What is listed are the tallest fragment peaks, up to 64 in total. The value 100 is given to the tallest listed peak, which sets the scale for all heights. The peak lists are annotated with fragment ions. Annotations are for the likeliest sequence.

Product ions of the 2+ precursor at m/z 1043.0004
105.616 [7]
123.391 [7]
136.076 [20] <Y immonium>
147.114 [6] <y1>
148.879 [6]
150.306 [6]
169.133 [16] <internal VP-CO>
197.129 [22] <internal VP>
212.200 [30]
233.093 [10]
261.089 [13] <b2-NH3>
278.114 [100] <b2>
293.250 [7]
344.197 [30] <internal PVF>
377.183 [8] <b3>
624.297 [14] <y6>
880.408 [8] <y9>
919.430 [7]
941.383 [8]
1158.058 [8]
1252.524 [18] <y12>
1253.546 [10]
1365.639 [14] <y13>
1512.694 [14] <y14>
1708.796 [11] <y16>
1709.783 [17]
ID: YNVPVFIENEANAGAYGEK (highly likely, 90%)
PTMs: none | Molecular formula: C94H137N23O31 | Monoisotopic mass: 2083.9851 Da | Cleavages seen: 8 of 18 | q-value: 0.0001 | Source protein: Xylose repressor (xylR, P94490) | Residues: 179-197 | Order not fixed by the main ion series: Y1-N2, P4-V5, E8-E10, A11-A13, G14-E18

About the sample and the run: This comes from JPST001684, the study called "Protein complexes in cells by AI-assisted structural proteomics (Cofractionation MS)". The biological material was derived from Bacillus subtilis subsp. subtilis str. 168. Recorded for this sample: strain: 168. The proteins were cleaved with trypsin. MS instrument: Q Exactive.